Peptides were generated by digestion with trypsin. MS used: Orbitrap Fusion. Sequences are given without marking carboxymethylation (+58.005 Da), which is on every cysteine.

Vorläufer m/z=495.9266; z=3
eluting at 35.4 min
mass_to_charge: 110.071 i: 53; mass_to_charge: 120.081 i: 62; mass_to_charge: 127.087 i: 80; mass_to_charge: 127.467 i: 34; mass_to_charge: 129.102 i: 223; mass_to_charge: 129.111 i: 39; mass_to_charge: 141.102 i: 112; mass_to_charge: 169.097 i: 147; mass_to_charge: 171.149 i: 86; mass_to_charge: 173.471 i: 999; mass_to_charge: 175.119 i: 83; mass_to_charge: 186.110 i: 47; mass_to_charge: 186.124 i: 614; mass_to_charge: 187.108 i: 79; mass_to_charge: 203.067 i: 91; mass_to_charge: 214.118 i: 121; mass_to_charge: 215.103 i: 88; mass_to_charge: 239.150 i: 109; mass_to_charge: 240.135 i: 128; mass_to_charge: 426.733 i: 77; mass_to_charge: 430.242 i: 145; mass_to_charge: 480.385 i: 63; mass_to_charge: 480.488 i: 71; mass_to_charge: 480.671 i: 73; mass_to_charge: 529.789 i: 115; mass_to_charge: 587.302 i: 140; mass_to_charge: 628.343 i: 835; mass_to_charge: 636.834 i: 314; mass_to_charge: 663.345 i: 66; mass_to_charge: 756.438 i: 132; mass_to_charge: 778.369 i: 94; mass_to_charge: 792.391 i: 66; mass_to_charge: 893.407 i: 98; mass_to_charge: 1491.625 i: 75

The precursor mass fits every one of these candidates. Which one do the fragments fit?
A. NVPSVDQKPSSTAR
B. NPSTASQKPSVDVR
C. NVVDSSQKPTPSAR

C.

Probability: 0.99
Matched peaks:
m/z 628.343: y6+
m/z 186.124: a2+
m/z 636.834: y12++
m/z 430.242: y4+
m/z 587.302: y11++
m/z 756.438: y7+
m/z 214.118: b2+
m/z 529.789: y10++
m/z 203.067: int DS
m/z 215.103: int VD
m/z 175.119: y1+
m/z 187.108: int VD-CO